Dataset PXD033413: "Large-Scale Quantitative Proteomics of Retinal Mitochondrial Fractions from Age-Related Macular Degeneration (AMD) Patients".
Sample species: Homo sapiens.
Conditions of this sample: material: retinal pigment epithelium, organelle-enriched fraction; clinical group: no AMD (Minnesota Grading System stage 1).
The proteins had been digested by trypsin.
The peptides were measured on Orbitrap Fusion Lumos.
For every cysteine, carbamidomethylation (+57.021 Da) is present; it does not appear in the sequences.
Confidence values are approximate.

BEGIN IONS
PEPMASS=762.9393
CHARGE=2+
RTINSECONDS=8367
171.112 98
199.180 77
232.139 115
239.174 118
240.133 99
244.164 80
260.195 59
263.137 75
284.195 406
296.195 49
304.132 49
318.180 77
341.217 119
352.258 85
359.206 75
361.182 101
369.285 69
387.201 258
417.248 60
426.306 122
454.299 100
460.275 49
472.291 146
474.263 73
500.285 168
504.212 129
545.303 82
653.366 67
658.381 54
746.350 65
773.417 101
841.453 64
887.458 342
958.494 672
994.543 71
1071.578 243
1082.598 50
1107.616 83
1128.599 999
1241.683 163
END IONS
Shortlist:
#1 LGLLGLANS(+27.99)LAIEGR (0.90)
Modifications: formylation on S9
Calculated mass: 1523.8671 Da
Bond coverage: 12 of 14
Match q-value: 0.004
Source protein: Peroxisomal multifunctional enzyme type 2 (HSD17B4, P51659)
Location: 169-183
Species: Homo sapiens
What each peak is:
mz,ion
232.139,y2
361.182,y3
474.263,y4
545.303,y5
658.381,y6
773.417,y7
887.458,y8
958.494,y9
1071.578,y10
1128.599,y11
1241.683,y12
171.112,b2
284.195,b3
454.299,b5
426.306,a5
341.217,internal GLLG